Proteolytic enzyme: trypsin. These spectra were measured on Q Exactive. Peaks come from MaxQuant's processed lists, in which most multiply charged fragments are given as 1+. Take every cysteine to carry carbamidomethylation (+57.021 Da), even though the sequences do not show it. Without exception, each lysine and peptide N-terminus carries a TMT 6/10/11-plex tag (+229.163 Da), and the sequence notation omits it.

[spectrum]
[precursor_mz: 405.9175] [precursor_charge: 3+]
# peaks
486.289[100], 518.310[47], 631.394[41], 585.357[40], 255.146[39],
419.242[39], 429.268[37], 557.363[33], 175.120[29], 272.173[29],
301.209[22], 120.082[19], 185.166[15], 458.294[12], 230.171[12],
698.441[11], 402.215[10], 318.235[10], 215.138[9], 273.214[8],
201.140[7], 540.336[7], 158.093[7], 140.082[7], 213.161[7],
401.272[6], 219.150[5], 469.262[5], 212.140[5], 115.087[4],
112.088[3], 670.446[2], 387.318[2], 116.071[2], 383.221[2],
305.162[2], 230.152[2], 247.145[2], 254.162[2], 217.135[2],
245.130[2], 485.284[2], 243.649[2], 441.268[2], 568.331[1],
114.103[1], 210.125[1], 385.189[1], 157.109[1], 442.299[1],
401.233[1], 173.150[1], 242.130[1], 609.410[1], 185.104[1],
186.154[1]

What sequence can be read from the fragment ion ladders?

Charge 3+ and m/z 405.9175 put the neutral mass of the precursor at 1214.731 Da.

y series from the C-terminal end, starting value H2O + H+ (19.018):
y1 175.120: +156.102 = R
y2 272.173: +97.053 = P
y3 419.242: +147.069 = F
y4 518.310: +99.068 = V
y5 631.394: +113.084 = L/I
Subtracting the last y ion from MH+: 584.34 = a gap, left open

b ladder (N-terminus first), start = proton (1.007):
b1 301.209: +300.202 = A with the terminal +229.16
b2 429.268: +128.059 = Q
b3 486.289: +57.021 = G
b4 585.357: +99.068 = V
b5 698.441: +113.084 = L/I

AQGVLVFPR, calculated mass 1214.734 Da, is the peptide that was matched. The masses do not tell L from I, so that choice is not read from the ladders.

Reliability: firm, 99%
Peak labels: imm R-NH3 = 112.09; imm F = 120.08; y1-H2O = 157.11; y1-NH3 = 158.09; y1 = 175.12; int. VL-CO = 185.17; y3 2+ = 210.13; int. VL = 213.16; int. FP-CO = 217.14; int. VF-CO = 219.15; intact tag = 230.17; int. FP = 245.13; int. VF = 247.15; y2-H2O = 254.16; y2-NH3 = 255.15; y2 = 272.17; a1 = 273.21; b1 = 301.21; y3-H2O = 401.23; a2 = 401.27; y3-NH3 = 402.22; y3 = 419.24; b2 = 429.27; a3 = 458.29; b3-NH3 = 469.26; b3 = 486.29; y4 = 518.31; a4 = 557.36; b4-NH3 = 568.33; b4 = 585.36; y5 = 631.39; a5 = 670.45; b5 = 698.44